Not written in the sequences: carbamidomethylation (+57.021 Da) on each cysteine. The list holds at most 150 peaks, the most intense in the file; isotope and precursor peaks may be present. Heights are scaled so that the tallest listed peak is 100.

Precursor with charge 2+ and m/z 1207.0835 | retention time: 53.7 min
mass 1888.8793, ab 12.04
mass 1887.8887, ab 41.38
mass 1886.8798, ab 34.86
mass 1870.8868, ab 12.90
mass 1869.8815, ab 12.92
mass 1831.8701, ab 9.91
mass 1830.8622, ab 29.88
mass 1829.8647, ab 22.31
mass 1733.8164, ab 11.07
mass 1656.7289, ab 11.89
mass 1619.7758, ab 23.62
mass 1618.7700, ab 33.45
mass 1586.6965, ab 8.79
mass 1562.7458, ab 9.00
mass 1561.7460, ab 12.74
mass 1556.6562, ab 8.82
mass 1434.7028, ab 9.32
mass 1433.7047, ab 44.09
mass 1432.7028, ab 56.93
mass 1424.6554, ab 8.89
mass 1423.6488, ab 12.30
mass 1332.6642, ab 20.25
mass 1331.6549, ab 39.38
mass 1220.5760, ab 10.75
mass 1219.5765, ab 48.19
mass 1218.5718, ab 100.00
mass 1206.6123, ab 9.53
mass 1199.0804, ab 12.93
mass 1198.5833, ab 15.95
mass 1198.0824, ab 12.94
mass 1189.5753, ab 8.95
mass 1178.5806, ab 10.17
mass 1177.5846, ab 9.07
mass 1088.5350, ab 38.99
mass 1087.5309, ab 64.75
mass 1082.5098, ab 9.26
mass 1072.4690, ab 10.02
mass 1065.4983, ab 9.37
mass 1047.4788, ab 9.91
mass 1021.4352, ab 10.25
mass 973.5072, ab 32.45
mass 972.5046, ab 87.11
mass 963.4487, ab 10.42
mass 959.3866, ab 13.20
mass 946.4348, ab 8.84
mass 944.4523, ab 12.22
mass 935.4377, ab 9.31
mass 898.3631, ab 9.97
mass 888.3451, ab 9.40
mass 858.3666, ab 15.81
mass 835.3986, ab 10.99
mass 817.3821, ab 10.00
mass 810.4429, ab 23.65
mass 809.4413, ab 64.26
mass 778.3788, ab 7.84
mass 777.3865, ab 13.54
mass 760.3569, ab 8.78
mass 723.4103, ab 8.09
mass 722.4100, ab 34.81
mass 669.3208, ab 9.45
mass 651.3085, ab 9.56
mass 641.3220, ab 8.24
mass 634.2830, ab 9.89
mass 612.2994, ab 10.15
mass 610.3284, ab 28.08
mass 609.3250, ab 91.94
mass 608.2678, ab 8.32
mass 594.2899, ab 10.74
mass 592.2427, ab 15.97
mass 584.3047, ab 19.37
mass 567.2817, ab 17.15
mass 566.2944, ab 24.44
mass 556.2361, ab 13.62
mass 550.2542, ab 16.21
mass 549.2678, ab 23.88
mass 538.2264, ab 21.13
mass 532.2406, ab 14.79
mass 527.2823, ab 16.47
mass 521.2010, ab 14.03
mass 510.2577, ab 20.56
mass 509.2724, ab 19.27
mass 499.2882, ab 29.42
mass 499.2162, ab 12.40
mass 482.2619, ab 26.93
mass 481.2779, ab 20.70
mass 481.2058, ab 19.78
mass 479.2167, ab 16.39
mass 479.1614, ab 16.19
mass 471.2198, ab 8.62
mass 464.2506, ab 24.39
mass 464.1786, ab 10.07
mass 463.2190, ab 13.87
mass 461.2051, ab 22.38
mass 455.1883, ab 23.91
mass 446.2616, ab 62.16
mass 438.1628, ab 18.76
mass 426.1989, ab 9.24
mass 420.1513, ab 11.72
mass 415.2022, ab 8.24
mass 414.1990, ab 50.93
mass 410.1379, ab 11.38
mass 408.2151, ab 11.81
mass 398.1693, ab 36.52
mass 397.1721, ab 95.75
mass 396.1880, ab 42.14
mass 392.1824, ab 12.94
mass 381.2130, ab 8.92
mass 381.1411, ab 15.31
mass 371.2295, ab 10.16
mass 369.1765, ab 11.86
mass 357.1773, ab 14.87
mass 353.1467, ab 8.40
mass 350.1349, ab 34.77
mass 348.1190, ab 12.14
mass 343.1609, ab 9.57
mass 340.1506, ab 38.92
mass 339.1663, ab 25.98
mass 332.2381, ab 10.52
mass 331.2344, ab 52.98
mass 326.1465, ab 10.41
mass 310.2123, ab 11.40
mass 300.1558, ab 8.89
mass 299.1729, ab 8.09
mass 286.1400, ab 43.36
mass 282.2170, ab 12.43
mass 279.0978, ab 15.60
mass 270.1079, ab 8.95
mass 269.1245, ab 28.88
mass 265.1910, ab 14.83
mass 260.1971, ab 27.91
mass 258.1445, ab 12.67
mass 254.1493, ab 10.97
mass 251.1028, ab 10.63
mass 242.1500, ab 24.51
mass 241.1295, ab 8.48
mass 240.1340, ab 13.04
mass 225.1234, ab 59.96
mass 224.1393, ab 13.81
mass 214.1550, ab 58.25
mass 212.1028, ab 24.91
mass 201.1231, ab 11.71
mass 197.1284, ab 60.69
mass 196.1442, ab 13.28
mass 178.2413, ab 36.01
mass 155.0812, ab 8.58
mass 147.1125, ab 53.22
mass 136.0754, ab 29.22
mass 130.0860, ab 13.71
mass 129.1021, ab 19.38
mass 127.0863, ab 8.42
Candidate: QLDGLGPNGETIMDYSIYDAIK
Posterior probability: 99%
Modifications: none
Elemental formula: C106H165N25O37S
Monoisotopic mass: 2412.1519 Da
Mass error: +0.2 ppm
Bond coverage: 19 of 21
Precursor neutral mass: 2412.152 Da
Fragment ions: int. GP-CO = 127.0863, y(1)-H2O = 129.1021, y(1)-NH3 = 130.0860, imm(Y) = 136.0754, y(1) = 147.1125, int. GP = 155.0812, int. SI = 201.1231, int. PN = 212.1028, a(2) = 214.1550, b(2)-H2O = 224.1393, b(2)-NH3 = 225.1234, b(2) = 242.1500, int. YS = 251.1028, y(2) = 260.1971, int. GPN = 269.1245, int. DY = 279.0978, int. LDG = 286.1400, int. DAI = 300.1558, int. GPNG = 326.1465, y(3) = 331.2344, y(3) M+1 = 332.2381, b(3)-H2O = 339.1663, b(3)-NH3 = 340.1506, int. DGLG = 343.1609, int. YDA = 350.1349, b(3) = 357.1773, int. IYD = 392.1824, b(4)-H2O = 396.1880, b(4)-NH3 = 397.1721, int. PNGE = 398.1693, int. MDY = 410.1379, b(4) = 414.1990, b(4) M+1 = 415.2022, y(4) = 446.2616, int. TIMD = 461.2051, int. IYDA = 463.2190, int. DYSI = 479.2167, int. PNGET = 499.2162, a(5) = 499.2882, b(5)-H2O = 509.2724, b(5)-NH3 = 510.2577, b(5) = 527.2823, b(6)-H2O = 566.2944, b(6)-NH3 = 567.2817, b(6) = 584.3047, y(5) = 609.3250, y(5) M+1 = 610.3284, int. PNGETI = 612.2994, y(6) = 722.4100, y(6) M+1 = 723.4103, b(8)-H2O = 777.3865, b(8)-NH3 = 778.3788, y(7) = 809.4413, y(7) M+1 = 810.4429, b(9)-NH3 = 835.3986, y(17)-NH3++ = 935.4377, b(10)-H2O = 963.4487, y(8) = 972.5046, y(8) M+1 = 973.5072, b(11) = 1082.5098, y(9) = 1087.5309, y(9) M+1 = 1088.5350, b(12)-H2O = 1177.5846, b(12)-NH3 = 1178.5806, parent-H2O++ = 1198.0824, parent-H2O++ M+1 = 1198.5833, parent-H2O++ M+2 = 1199.0804, y(10) = 1218.5718, y(10) M+1 = 1219.5765, y(10) M+2 = 1220.5760, y(11) = 1331.6549, y(11) M+1 = 1332.6642, b(14)-H2O = 1423.6488, b(14)-H2O M+1 = 1424.6554, y(12) = 1432.7028, y(12) M+1 = 1433.7047, y(12) M+2 = 1434.7028, y(13) = 1561.7460, y(13) M+1 = 1562.7458, y(14) = 1618.7700, y(14) M+1 = 1619.7758, y(16) = 1829.8647, y(16) M+1 = 1830.8622, y(16) M+2 = 1831.8701, y(17) = 1886.8798, y(17) M+1 = 1887.8887, y(17) M+2 = 1888.8793

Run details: The sample under study is from Prevotella intermedia ATCC 25611 = DSM 20706. Sample details: strain: ATCC 25611; medium: brain-heart infusion and tryptic soy broth with hemin, vitamin K and cysteine; time: 24 h growth. For digestion, trypsin was used. Acquisition instrument: Orbitrap Fusion Lumos.